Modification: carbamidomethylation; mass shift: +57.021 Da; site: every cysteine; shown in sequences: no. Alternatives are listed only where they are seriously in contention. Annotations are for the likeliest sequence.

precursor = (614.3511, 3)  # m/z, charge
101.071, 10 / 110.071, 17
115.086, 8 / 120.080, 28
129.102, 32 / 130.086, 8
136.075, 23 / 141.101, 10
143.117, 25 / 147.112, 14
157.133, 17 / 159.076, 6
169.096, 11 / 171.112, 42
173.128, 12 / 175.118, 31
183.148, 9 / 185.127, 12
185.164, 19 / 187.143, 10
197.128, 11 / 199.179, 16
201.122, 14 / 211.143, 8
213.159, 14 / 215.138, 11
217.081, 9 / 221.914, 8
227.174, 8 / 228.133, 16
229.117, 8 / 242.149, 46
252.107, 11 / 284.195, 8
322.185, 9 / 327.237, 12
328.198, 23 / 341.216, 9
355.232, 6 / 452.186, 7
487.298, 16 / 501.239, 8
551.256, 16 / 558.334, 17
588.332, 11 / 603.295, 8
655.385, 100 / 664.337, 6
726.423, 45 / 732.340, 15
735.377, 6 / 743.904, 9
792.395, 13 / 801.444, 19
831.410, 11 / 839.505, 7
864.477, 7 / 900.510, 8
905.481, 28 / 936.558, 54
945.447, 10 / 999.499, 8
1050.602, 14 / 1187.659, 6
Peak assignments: 175.118 = y1 +R, 487.298 = y4 +AQI, 558.334 = y5 +A, 655.385 = y6 +P, 328.198 = y6(2+), 726.423 = y7 +A, 839.505 = y8 +L, 936.558 = y9 +P, 1050.602 = y10 +N, 1187.659 = y11 +H, 743.904 = y14(2+) +VAE, 864.477 = y17(2+) +GAI, 171.112 = b2 +IG, 242.149 = b3 +A, 355.232 = b4 +I, 905.481 = b9, 143.117 = a2, 327.237 = a4, 141.101 = internal-AP-28, 157.133 = internal-AI-28, 169.096 = internal-AP, 183.148 = internal-PL-28, 185.127 = internal-AI, 185.164 = internal-IV-28, 211.143 = internal-PL, 213.159 = internal-IV, 252.107 = internal-HN, 284.195 = internal-AIV, 341.216 = internal-GAIV, 452.186 = internal-AEHN, 101.071 = immonium Q, 110.071 = immonium H
What it could be:
#1 IGAIVAEHNPLAPAAQIR: 0.50
#2 IGAIVAEHNPLAPAAQLR: 0.50
Leucine and isoleucine cannot be told apart here.

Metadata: Sample details: organism: Homo sapiens; material: ancient dental calculus; protein fraction: insoluble (GuHCl). For digestion, trypsin was used.